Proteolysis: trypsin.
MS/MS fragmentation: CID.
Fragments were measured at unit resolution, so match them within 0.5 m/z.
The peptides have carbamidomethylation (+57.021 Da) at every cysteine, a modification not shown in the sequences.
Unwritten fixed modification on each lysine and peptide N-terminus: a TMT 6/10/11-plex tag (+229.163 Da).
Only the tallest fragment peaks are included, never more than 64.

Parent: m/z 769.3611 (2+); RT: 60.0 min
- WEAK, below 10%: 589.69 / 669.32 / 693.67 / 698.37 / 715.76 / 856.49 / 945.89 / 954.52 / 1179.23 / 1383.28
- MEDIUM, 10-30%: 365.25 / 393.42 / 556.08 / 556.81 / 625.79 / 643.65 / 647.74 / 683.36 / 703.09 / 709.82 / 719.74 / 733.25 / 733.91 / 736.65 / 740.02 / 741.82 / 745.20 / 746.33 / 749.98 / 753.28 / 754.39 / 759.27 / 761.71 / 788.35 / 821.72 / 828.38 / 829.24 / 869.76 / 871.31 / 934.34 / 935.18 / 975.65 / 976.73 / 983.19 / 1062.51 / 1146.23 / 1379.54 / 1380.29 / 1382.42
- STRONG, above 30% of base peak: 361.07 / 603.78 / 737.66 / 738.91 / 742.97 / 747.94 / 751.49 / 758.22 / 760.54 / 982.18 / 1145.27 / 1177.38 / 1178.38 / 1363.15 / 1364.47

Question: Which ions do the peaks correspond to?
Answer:
361.07  y3 +ADR
982.18  y9
1145.27  y10 +Y
556.08  b2 +YY
828.38  b5 +SNA
1062.51  b7 +FS
1177.38  b8 +D
365.25  a1
760.54  prec-H2O 2+
829.24  b5 isotope
983.19  y9 isotope
1146.23  y10 isotope
1178.38  b8 isotope

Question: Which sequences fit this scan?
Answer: YYSNAFSDADR (confidence 99%)

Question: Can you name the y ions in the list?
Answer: y3, y9 and y10.

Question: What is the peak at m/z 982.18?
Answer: The ion y9 accounts for m/z 982.18: the last 9 residues (SNAFSDADR), charge 1+.

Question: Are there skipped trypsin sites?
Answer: Count: 0.